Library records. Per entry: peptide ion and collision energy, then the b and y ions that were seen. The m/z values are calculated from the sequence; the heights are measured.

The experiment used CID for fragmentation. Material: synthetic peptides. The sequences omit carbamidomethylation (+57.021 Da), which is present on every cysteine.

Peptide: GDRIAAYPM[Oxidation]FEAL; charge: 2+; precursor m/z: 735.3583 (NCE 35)
[329.157,3] b3
[442.241,4] b4
[479.250,2] y4
[496.237,1] b9^2
[513.278,10] b5
[569.771,6] b10^2
[584.315,27] b6
[626.285,6] y5
[634.292,29] b11^2
[649.334,3] y11^2
[669.811,64] b12^2
[706.848,34] y12^2
[723.338,71] y6
[747.378,100] b7
[844.431,2] b8
[886.401,20] y7
[957.439,9] y8
[991.467,7] b9
[1028.476,4] y9
[1138.535,4] b10
[1141.560,3] y10
[1267.578,4] b11

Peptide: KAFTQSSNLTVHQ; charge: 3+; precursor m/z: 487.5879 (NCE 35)
[147.076,12] y1
[200.139,2] b2
[242.629,3] y4^2
[284.135,14] y2
[288.661,2] b5^2
[299.171,4] y5^2
[332.177,3] b6^2
[347.208,6] b3
[356.193,6] y6^2
[375.693,3] b7^2
[383.204,15] y3
[399.709,5] y7^2
[432.714,11] b8^2
[443.225,6] y8^2
[448.255,6] b4
[539.780,10] b10^2
[557.778,3] y10^2
[576.314,6] b5
[589.314,5] b11^2
[597.336,10] y5
[631.312,2] y11^2
[657.844,100] b12^2
[663.346,4] b6
[666.831,15] y12^2
[711.378,7] y6
[750.378,4] b7
[798.410,2] y7
[864.421,6] b8

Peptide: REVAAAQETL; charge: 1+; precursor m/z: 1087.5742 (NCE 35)
[385.219,2] b3
[456.257,5] b4
[527.294,6] b5
[598.331,12] b6
[726.389,21] b7
[802.430,1] y8
[855.432,100] b8
[931.473,3] y9
[956.480,29] b9

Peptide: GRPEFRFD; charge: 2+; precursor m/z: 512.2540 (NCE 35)
[214.130,25] b2
[281.113,7] y2
[294.150,3] b5^2
[311.183,2] b3
[372.201,88] b6^2
[405.693,48] y6^2
[437.214,15] y3
[440.225,50] b4
[445.735,19] b7^2
[483.743,5] y7^2
[584.283,69] y4
[587.294,11] b5
[713.325,8] y5
[810.378,100] y6

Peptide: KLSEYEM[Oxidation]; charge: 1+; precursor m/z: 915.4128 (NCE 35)
[295.096,3] y2
[329.218,2] b3
[458.261,28] b4
[587.202,2] y4
[621.324,33] b5
[674.234,16] y5
[750.367,100] b6
[787.318,15] y6

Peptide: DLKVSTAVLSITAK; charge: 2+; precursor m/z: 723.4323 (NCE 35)
[319.198,3] y3
[357.213,7] b3
[432.282,4] y4
[456.282,34] b4
[519.314,13] y5
[543.314,6] b5
[609.377,63] y12^2
[614.861,1] b12^2
[632.398,13] y6
[644.361,5] b6
[665.919,78] y13^2
[715.398,11] b7
[731.466,12] y7
[802.503,14] y8
[814.467,5] b8
[903.551,17] y9
[927.551,6] b9
[990.583,100] y10
[1014.583,3] b10
[1089.651,62] y11
[1127.667,2] b11
[1217.746,2] y12
[1228.715,2] b12
[1299.752,1] b13

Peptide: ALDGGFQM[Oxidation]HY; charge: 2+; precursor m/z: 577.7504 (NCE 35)
[182.081,3] y1
[185.128,18] b2
[300.155,17] b3
[319.140,8] y2
[357.177,4] b4
[371.155,1] y5^2
[399.666,4] y6^2
[414.198,5] b5
[428.176,3] y7^2
[466.175,16] y3
[485.690,100] y8^2
[487.213,14] b9^2
[542.232,18] y9^2
[561.267,13] b6
[594.234,20] y4
[689.325,8] b7
[741.302,19] y5
[798.324,22] y6
[836.361,3] b8
[855.345,52] y7
[970.372,98] y8
[973.420,3] b9

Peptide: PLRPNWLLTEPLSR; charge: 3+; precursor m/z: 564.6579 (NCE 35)
[236.648,5] y4^2
[262.151,2] y2
[351.693,6] y6^2
[367.245,6] b3
[375.235,2] y3
[382.714,10] b6^2
[408.235,12] y7^2
[439.256,77] b7^2
[464.298,2] b4
[472.288,86] y4
[495.798,100] b8^2
[546.322,24] b9^2
[578.341,2] b5
[601.330,45] y5
[610.843,78] b10^2
[659.369,1] b11^2
[663.364,2] y11^2
[702.378,66] y6
[715.911,2] b12^2
[741.415,4] y12^2
[764.420,9] b6
[797.957,7] y13^2
[815.462,37] y7
[877.504,17] b7
[928.546,1] y8
[990.588,9] b8
[1220.679,2] b10

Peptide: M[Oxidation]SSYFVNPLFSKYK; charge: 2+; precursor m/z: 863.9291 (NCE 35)
[310.176,10] y2
[438.271,7] y3
[485.170,3] b4
[525.303,30] y4
[632.238,7] b5
[672.372,23] y5
[703.379,13] y11^2
[731.307,10] b6
[746.895,33] y12^2
[785.456,7] y6
[790.411,7] y13^2
[845.350,20] b7
[882.508,77] y7
[996.551,100] y8
[1055.487,7] b9
[1095.620,60] y9
[1202.555,10] b10
[1242.688,50] y10
[1405.751,23] y11
[1417.682,3] b12
[1492.783,7] y12
[1580.745,7] b13

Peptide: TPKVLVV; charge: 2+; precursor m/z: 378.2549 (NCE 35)
[118.086,17] y1
[217.155,7] y2
[319.715,29] b6^2
[327.731,5] y6^2
[539.355,16] b5
[557.402,2] y5
[638.424,100] b6